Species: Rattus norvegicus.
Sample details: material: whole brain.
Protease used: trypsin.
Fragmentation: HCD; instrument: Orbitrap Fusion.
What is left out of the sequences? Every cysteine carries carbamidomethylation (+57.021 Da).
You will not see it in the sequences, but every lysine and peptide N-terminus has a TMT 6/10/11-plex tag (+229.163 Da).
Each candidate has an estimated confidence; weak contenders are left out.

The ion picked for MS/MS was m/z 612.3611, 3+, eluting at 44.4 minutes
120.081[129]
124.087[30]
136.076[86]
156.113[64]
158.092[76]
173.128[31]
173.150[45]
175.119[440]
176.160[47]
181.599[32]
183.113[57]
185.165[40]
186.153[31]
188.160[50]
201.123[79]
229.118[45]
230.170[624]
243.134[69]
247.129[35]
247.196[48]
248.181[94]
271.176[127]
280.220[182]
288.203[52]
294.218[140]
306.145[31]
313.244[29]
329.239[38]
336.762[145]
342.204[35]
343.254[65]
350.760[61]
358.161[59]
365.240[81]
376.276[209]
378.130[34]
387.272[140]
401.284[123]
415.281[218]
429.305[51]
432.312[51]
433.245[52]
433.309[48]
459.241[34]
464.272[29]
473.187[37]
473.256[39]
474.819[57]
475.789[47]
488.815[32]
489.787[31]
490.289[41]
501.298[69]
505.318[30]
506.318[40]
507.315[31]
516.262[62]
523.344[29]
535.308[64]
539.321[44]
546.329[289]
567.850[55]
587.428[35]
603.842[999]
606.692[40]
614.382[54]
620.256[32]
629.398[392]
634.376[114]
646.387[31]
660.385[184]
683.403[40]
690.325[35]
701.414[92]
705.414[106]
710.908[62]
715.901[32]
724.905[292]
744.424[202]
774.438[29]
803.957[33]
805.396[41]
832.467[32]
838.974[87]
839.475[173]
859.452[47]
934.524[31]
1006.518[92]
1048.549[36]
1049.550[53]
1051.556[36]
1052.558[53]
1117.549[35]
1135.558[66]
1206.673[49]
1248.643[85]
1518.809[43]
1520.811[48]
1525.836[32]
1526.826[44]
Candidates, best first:
#1 KIEFDDLEVIR (prob. 0.99)
Matched intensity: 58%
Backbone bonds with an ion: 10 of 10
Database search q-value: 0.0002
Precursor neutral mass: 1834.061 Da
Interpreted peaks:
y1	175.119
y2	288.203
y3	387.272
y5	629.398
y6	744.424
y7	859.452
y8	1006.518
y9	1135.558
y10	1248.643
b1	587.428
b1²⁺	294.218
b2²⁺	350.760
b3²⁺	415.281
b4²⁺	488.815
b5²⁺	546.329
b6	1206.673
b6²⁺	603.842
b7²⁺	660.385
b8²⁺	724.905
b9²⁺	774.438
y1-NH3	158.092
y2-NH3	271.176
y9-H2O	1117.549
b8-H2O²⁺	715.901
internal DL-CO	201.123
internal DL	229.118
internal IE	243.134
internal LEV	342.204
internal DLE	358.161
internal FDD	378.130
internal DDLE	473.187
immonium F	120.081
whole tag	230.170